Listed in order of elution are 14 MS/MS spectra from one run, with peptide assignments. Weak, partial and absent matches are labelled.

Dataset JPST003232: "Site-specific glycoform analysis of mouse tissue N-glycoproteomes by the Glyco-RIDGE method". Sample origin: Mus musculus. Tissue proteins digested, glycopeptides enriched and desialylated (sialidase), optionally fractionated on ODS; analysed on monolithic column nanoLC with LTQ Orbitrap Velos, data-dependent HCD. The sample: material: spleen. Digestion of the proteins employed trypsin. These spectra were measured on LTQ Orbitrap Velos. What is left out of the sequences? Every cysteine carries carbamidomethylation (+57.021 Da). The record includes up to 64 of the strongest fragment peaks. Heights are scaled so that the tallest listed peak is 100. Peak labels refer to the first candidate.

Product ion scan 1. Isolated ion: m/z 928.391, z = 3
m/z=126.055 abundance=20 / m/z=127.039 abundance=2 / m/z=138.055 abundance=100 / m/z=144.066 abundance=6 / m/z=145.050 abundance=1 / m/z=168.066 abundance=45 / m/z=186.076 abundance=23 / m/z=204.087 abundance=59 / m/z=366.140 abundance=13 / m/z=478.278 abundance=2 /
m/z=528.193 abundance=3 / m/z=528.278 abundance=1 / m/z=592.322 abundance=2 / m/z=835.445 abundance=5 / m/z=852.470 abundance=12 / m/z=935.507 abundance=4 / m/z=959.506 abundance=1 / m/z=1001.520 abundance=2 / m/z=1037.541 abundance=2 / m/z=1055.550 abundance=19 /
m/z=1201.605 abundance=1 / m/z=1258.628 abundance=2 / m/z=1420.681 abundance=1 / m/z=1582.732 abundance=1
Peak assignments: 138.055: HexNAc fragment, 144.066: HexNAc fragment, 168.066: HexNAc-2H2O, 186.076: HexNAc-H2O, 204.087: HexNAc, 366.140: HexHexNAc, 478.278: b5, 528.193: Hex2HexNAc, 528.278: Y1++, 592.322: b6, 852.470: Y0, 1055.550: Y1, 1201.605: Y1+Fuc, 1258.628: Y2, 1420.681: Y3, 1582.732: Y4
Suggested sequence: GLIGHNN[Glycan:HexNAc4Hex6Fuc1]K [fairly confident]

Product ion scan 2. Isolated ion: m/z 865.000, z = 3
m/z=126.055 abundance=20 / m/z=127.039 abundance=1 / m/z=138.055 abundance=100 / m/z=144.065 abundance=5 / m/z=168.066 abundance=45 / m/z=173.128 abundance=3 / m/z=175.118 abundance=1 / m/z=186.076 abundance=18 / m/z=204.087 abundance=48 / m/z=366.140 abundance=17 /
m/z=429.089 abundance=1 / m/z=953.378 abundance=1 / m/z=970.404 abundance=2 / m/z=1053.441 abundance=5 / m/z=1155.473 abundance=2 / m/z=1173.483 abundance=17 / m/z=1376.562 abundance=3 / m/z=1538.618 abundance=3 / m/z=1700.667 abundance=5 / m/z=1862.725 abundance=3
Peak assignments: no assignments
Suggested sequence: no peptide assigned

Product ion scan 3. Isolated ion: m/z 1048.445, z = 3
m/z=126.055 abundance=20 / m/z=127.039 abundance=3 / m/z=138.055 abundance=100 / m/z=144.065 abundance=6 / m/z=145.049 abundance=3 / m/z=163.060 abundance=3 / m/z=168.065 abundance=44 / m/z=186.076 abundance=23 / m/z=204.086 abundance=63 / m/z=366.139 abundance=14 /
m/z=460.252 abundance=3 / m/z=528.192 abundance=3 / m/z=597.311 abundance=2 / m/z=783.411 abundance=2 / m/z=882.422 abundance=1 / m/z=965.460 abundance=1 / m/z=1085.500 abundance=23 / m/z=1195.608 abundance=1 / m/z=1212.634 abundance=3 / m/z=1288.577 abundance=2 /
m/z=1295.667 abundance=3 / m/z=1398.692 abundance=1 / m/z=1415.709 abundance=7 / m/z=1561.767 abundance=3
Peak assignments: 138.055: HexNAc fragment, 144.065: HexNAc fragment, 168.065: HexNAc-2H2O, 186.076: HexNAc-H2O, 204.086: HexNAc, 366.139: HexHexNAc, 460.252: y4, 528.192: Hex2HexNAc, 597.311: y5, 783.411: y7, 1212.634: Y0, 1415.709: Y1, 1561.767: Y1+Fuc
Suggested sequence: N[Glycan:HexNAc4Hex6Fuc1]TTISVHPSTR [fairly confident]

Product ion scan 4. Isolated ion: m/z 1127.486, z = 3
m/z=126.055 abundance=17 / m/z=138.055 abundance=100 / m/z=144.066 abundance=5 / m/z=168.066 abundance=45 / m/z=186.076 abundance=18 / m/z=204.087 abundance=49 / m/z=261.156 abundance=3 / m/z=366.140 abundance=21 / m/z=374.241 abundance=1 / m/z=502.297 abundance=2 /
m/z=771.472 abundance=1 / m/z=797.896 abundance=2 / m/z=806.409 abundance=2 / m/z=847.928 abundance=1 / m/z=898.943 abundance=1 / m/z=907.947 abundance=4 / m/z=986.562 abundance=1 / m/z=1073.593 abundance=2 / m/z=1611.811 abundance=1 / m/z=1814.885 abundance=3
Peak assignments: 138.055: HexNAc fragment, 144.066: HexNAc fragment, 168.066: HexNAc-2H2O, 186.076: HexNAc-H2O, 204.087: HexNAc, 261.156: y2, 366.140: HexHexNAc, 374.241: y3, 502.297: y4, 771.472: y7, 806.409: Y0++, 907.947: Y1++, 986.562: y10, 1073.593: y11, 1611.811: Y0, 1814.885: Y1
Suggested sequence: EASNHSSGAGLVQINK carrying about 1769 Da of N-glycan of unsettled composition [fairly confident]

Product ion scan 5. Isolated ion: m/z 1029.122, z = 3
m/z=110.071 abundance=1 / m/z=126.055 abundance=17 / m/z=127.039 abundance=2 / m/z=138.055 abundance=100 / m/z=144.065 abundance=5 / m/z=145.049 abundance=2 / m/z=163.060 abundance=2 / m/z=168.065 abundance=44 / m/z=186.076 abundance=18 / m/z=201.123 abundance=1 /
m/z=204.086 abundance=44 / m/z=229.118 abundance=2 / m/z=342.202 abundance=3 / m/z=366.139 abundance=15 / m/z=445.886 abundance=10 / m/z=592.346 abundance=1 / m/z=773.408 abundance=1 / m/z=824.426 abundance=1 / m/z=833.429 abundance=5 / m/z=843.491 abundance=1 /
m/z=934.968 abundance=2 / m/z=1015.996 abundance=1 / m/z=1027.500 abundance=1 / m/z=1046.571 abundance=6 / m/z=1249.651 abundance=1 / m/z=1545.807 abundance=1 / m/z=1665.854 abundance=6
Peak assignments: 110.071: immonium H, 138.055: HexNAc fragment, 144.065: HexNAc fragment, 168.065: HexNAc-2H2O, 186.076: HexNAc-H2O, 201.123: a2, 204.086: HexNAc, 229.118: b2, 342.202: b3, 366.139: HexHexNAc, 592.346: b5, 833.429: Y1++, 934.968: Y2++, 1015.996: Y3++, 1665.854: Y1
Suggested sequence: DIILHSTGHN[Glycan:HexNAc4Hex5]ISR [fairly confident]

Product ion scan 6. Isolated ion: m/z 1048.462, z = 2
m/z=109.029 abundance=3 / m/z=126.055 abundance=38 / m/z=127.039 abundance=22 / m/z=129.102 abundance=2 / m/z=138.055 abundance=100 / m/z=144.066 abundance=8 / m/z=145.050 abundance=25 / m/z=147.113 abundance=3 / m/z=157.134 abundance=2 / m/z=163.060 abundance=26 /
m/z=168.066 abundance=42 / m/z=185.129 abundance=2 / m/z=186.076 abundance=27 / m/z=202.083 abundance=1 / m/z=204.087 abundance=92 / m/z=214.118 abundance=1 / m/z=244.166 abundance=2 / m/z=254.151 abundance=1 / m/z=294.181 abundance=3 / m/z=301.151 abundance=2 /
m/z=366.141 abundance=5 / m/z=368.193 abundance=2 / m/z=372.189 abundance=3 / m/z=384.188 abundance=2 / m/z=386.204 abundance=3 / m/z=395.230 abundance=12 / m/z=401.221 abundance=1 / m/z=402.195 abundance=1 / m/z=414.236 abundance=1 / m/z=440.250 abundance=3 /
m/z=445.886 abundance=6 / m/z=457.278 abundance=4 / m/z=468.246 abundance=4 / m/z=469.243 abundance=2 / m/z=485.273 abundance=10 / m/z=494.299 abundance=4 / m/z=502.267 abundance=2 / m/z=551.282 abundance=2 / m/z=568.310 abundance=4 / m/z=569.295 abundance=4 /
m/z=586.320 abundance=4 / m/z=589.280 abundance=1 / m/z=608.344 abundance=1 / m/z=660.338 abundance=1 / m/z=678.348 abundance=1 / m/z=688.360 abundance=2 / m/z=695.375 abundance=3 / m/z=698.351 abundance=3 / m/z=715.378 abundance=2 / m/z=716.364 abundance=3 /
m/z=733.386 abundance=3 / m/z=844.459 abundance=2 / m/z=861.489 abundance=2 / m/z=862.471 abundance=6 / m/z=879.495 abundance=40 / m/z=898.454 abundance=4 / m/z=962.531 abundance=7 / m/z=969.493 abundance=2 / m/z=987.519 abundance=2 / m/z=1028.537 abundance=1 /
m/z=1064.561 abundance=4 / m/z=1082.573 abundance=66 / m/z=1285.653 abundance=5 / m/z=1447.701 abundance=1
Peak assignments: 129.102: y1-H2O, 138.055: HexNAc fragment, 144.066: HexNAc fragment, 147.113: y1, 157.134: a2, 168.066: HexNAc-2H2O, 185.129: b2, 186.076: HexNAc-H2O, 202.083: int SN, 204.087: HexNAc, 214.118: int NV, 244.166: a3, 254.151: b3-H2O, 294.181: y2, 301.151: int SNV, 366.141: HexHexNAc, 368.193: b4-H2O, 372.189: int ASNV, 386.204: b4, 395.230: y3, 440.250: Y0++, 457.278: a5, 468.246: b5-NH3, 485.273: b5, 494.299: y4, 568.310: b6-H2O, 569.295: b6-NH3, 586.320: b6, 608.344: y5, 678.348: y6-NH3, 695.375: y6, 715.378: b7-H2O, 716.364: b7-NH3, 733.386: b7, 879.495: Y0, 1082.573: Y1, 1285.653: Y2, 1447.701: Y3
Suggested sequence: LASN[Glycan:HexNAc2Hex5]VTFK [fairly confident]

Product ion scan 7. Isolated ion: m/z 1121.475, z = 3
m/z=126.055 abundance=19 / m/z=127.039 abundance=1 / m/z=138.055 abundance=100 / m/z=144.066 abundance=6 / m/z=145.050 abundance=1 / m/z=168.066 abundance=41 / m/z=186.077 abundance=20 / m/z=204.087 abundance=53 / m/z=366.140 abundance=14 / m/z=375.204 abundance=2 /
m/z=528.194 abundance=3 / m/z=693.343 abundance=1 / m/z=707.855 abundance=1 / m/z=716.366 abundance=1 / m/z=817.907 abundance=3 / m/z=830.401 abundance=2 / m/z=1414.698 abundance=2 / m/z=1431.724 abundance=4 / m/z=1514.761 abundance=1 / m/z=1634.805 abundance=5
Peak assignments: 138.055: HexNAc fragment, 144.066: HexNAc fragment, 168.066: HexNAc-2H2O, 186.077: HexNAc-H2O, 204.087: HexNAc, 366.140: HexHexNAc, 375.204: b3, 528.194: Hex2HexNAc, 693.343: y7, 716.366: Y0++, 817.907: Y1++, 830.401: y8, 1431.724: Y0, 1634.805: Y1
Suggested sequence: NLFLNHSETASAK carrying about 1931 Da of N-glycan of unsettled composition [fairly confident]

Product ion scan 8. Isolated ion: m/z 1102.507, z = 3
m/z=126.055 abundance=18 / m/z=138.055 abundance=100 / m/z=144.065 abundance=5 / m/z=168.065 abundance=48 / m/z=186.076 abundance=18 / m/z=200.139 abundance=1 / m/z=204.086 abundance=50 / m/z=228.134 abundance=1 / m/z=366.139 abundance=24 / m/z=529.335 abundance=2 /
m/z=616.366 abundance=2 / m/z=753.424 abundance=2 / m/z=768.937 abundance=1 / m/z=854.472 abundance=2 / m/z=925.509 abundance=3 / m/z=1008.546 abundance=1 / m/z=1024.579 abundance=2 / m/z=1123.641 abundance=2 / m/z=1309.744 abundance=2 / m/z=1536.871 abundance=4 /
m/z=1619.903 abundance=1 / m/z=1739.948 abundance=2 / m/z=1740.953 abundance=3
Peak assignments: 138.055: HexNAc fragment, 144.065: HexNAc fragment, 168.065: HexNAc-2H2O, 186.076: HexNAc-H2O, 200.139: a2, 204.086: HexNAc, 228.134: b2, 366.139: HexHexNAc, 529.335: y5, 616.366: y6, 753.424: y7, 768.937: Y0++, 854.472: y8, 925.509: y9, 1008.546: b10, 1024.579: y10, 1123.641: y11, 1309.744: y13, 1536.871: Y0, 1739.948: Y1, 1740.953: Y1 iso1
Suggested sequence: NISVVVATHSPTLAK, glycosylated (about 1769 Da of glycan, composition uncertain) [fairly confident]

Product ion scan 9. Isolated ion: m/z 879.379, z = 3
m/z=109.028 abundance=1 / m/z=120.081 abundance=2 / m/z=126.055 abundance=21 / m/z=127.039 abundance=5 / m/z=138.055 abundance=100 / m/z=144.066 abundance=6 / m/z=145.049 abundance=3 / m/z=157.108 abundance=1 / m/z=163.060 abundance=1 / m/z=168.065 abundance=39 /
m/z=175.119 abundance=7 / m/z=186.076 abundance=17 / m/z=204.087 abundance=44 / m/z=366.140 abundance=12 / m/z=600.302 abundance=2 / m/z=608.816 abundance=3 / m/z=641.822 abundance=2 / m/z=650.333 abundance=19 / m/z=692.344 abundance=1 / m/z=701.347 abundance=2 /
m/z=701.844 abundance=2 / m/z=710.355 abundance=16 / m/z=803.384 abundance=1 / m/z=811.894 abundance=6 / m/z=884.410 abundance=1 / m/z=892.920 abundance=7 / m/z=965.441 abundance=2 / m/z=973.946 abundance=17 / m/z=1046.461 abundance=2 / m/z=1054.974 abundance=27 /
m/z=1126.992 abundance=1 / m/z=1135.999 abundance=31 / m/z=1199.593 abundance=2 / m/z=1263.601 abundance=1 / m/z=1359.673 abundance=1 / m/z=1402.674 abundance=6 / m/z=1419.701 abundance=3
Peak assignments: no assignments
Suggested sequence: no peptide assigned

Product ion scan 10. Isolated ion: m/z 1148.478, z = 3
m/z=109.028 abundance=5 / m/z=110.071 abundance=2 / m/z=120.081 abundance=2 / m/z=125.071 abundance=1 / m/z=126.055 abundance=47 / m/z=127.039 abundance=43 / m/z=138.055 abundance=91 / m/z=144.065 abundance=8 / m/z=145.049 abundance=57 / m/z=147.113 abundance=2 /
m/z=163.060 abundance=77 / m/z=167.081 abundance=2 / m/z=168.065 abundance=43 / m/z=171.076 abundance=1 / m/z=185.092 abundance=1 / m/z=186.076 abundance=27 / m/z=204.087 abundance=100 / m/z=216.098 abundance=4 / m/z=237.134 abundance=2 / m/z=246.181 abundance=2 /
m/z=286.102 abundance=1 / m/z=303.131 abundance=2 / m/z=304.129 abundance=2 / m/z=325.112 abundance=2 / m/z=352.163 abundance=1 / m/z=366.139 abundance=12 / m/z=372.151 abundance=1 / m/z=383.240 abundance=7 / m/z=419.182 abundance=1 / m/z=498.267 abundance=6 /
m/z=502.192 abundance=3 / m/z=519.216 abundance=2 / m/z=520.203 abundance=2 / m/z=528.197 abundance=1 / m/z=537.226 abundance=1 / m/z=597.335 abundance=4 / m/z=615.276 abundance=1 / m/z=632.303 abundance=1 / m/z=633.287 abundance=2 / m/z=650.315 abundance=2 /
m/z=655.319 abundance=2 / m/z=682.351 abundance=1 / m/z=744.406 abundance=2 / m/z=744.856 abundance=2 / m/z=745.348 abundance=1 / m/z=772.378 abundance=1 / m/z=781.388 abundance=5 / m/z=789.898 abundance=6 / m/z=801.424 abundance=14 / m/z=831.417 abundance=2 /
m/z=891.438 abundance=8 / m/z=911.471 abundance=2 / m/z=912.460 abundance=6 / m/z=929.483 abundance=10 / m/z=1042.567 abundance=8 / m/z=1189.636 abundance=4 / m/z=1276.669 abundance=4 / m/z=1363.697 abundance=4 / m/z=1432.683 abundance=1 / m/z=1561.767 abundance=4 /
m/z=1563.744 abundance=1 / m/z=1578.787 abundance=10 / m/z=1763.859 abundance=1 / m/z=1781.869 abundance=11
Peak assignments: 110.071: immonium H, 120.081: immonium F, 138.055: HexNAc fragment, 144.065: HexNAc fragment, 147.113: y1, 168.065: HexNAc-2H2O, 186.076: HexNAc-H2O, 204.087: HexNAc, 216.098: b2, 237.134: int HV, 246.181: y2, 286.102: b3-NH3, 303.131: b3, 352.163: int VDH, 366.139: HexHexNAc, 372.151: b4-H2O, 383.240: y3, 498.267: y4, 519.216: b5-H2O, 520.203: b5-NH3, 528.197: Hex2HexNAc, 537.226: b5, 597.335: y5, 632.303: b6-H2O, 633.287: b6-NH3, 650.315: b6, 682.351: y12++, 744.406: y6, 789.898: Y0++, 801.424: y7, 891.438: Y1++, 911.471: y8-H2O, 912.460: y8-NH3, 929.483: y8, 1042.567: y9, 1189.636: y10, 1276.669: y11, 1363.697: y12, 1432.683: b13, 1578.787: Y0, 1781.869: Y1
Suggested sequence: TN[Glycan:HexNAc2Hex9]SSFIQGFVDHVK [fairly confident]

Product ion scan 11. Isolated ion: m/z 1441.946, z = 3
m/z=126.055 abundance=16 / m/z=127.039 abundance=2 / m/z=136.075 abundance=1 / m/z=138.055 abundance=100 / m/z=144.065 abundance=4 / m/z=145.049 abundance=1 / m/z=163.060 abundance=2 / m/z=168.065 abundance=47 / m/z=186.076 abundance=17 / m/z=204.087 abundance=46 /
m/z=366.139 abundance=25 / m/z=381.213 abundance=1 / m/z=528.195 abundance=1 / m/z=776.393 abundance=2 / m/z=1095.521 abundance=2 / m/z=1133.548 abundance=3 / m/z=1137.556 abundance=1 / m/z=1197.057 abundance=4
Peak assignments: no assignments
Suggested sequence: none found

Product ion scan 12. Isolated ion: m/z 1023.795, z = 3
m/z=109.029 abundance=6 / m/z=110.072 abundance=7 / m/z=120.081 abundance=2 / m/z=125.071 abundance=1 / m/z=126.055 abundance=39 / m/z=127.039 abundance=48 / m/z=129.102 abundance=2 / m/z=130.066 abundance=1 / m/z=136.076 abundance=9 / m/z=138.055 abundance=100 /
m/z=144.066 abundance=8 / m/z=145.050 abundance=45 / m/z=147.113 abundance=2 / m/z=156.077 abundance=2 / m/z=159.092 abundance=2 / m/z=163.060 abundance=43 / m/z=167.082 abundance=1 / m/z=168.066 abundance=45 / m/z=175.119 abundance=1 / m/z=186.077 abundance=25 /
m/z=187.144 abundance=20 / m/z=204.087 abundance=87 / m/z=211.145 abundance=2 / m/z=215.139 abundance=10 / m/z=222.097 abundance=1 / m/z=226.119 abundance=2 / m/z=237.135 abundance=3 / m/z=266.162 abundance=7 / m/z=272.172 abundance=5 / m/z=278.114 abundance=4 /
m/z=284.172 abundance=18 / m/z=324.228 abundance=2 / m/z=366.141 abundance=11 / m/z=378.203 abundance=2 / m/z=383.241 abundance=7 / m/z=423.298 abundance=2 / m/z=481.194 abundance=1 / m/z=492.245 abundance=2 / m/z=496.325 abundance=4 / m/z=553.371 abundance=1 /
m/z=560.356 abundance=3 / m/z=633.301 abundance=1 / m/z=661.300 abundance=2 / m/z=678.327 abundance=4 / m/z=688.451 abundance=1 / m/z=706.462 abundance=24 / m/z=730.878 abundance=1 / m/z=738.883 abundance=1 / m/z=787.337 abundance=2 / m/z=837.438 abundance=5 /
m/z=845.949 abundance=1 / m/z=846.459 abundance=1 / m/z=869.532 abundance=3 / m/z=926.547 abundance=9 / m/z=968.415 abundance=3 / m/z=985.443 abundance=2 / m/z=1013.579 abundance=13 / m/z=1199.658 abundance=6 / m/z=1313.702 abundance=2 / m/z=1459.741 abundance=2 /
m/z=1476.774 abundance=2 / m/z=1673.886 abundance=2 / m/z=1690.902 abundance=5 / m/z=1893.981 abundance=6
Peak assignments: 110.072: immonium H, 129.102: y1-H2O, 136.076: immonium Y, 138.055: HexNAc fragment, 144.066: HexNAc fragment, 147.113: y1, 159.092: immonium W, 168.066: HexNAc-2H2O, 186.077: HexNAc-H2O, 187.144: a2, 204.087: HexNAc, 211.145: int PL, 215.139: b2, 237.135: int VH, 266.162: y2-H2O, 278.114: int YN, 284.172: y2, 324.228: int PLL, 366.141: HexHexNAc, 378.203: b3, 383.241: y3, 423.298: int PLLV, 492.245: b4, 496.325: y4, 560.356: int PLLVH, 661.300: b5-NH3, 678.327: b5, 706.462: y6, 738.883: y12++, 845.949: Y0++, 869.532: y7, 926.547: y8, 968.415: b8-NH3, 985.443: b8, 1013.579: y9, 1199.658: y10, 1313.702: y11, 1459.741: y12-NH3, 1476.774: y12, 1690.902: Y0, 1893.981: Y1
Suggested sequence: TIYN[Glycan:HexNAc2Hex6]WSGYPLLVHK [fairly confident]

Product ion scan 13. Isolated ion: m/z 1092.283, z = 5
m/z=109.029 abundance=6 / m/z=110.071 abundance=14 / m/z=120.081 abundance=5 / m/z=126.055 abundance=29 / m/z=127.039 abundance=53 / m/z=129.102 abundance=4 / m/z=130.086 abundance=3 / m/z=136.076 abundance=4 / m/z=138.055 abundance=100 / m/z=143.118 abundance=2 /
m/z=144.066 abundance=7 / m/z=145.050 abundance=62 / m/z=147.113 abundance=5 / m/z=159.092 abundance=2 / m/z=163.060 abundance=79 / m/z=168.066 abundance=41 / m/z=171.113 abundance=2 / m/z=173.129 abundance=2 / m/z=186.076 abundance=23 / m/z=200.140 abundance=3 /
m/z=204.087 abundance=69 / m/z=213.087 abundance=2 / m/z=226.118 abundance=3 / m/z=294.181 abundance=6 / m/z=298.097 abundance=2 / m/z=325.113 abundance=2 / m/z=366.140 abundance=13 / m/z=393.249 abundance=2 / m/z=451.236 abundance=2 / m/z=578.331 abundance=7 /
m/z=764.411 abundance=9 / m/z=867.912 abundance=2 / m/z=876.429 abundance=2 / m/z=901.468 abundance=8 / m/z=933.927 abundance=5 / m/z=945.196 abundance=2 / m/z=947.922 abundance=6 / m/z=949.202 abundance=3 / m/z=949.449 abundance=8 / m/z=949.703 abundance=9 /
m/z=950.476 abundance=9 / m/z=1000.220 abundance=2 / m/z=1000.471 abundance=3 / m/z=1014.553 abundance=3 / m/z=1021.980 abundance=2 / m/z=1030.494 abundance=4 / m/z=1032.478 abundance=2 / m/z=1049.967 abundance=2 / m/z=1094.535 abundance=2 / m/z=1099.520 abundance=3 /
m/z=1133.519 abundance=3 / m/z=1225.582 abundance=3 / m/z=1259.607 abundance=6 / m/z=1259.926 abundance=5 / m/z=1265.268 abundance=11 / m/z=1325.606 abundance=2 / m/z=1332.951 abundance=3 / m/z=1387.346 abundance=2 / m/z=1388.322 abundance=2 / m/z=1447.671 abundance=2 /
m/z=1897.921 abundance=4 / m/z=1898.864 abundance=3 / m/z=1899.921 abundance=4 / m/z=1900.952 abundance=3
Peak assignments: 110.071: immonium H, 120.081: immonium F, 129.102: y1-H2O, 130.086: y1-NH3, 136.076: immonium Y, 138.055: HexNAc fragment, 144.066: HexNAc fragment, 147.113: y1, 159.092: immonium W, 168.066: HexNAc-2H2O, 186.076: HexNAc-H2O, 200.140: a2, 204.087: HexNAc, 226.118: int PAG, 294.181: y2, 298.097: int HC, 366.140: HexHexNAc, 393.249: y3, 451.236: y7++, 578.331: y5, 764.411: y6, 901.468: y7, 949.202: Y1++++, 949.449: Y1++++ iso1, 949.703: Y1++++ iso2, 950.476: y17++, 1014.553: y8, 1021.980: y18-NH3++, 1030.494: y18++, 1265.268: Y1+++, 1332.951: Y2+++, 1898.864: b17-H2O
Suggested sequence: NLNMSRVDVYTTHCPAGTSVQNMLHWGQVFK carrying about 1867 Da of N-glycan of unsettled composition [fairly confident]

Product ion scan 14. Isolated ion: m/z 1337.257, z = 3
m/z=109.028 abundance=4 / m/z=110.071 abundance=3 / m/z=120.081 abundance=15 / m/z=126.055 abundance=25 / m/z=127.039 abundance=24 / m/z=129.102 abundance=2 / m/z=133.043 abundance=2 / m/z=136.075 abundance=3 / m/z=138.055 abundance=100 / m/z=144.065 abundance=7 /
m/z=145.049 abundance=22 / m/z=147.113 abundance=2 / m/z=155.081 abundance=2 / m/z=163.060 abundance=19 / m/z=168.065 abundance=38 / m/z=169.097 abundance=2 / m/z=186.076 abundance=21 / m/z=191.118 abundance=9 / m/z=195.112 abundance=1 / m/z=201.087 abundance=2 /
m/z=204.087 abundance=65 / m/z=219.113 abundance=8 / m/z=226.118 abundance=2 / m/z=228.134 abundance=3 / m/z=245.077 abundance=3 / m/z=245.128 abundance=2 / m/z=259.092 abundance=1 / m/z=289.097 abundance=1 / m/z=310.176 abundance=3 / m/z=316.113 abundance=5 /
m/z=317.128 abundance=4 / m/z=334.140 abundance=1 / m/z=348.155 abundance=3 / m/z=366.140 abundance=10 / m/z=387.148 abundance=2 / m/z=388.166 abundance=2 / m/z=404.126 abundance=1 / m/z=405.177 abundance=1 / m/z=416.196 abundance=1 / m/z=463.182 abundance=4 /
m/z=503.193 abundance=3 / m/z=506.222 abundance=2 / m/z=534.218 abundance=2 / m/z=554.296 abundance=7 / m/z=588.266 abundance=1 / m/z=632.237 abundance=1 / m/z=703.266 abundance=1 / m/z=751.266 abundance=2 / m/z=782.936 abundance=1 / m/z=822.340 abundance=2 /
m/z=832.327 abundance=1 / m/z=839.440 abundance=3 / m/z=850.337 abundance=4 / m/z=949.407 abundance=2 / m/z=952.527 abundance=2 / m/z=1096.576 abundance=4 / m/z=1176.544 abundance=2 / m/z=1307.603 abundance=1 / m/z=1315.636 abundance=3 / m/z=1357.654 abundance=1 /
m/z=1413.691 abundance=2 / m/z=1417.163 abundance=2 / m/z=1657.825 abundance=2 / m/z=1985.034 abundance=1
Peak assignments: no assignments
Suggested sequence: none found